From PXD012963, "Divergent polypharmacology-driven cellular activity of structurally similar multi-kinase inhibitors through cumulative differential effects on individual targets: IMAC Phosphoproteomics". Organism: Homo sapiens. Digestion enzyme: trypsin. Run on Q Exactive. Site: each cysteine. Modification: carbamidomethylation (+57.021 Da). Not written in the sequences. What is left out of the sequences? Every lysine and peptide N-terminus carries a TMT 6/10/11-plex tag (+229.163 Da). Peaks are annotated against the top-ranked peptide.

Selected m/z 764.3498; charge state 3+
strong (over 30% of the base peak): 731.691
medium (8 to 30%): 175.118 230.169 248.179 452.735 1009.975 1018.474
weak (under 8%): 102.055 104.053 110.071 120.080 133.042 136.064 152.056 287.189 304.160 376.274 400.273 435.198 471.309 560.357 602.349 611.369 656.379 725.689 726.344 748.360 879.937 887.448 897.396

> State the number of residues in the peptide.
The peptide is 20 residues long.

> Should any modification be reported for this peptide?
Yes, specifically phosphorylation on S11.

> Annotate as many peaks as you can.
175.12 (y1); 304.16 (y2); 435.20 (y3); 748.36 (y6); 452.74 (y7^2); 287.19 (b1); 400.27 (b2); 471.31 (b3); 602.35 (b4); 887.45 (b9); 897.40 (y18-H3PO4^2); 879.94 (b17-H3PO4^2); 1009.98 (b19-H3PO4^2); 731.69 (precursor-H3PO4^3); 102.06 (immonium E); 104.05 (immonium M); 120.08 (immonium F); 230.17 (whole tag)

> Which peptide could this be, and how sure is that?
1. GLAMGGGGGAS[Phospho]FDRAIEMER (prob. 99%)

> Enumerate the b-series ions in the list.
b1, b2, b3, b4 and b9.

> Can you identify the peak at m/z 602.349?
The annotation at m/z 602.349 is b4, which stands for the first 4 residues (GLAM), charge 1+.

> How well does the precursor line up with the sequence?
Error -7.1 ppm vs. calculated m/z 764.3552.

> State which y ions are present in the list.
y1, y2, y3, y6 and y7.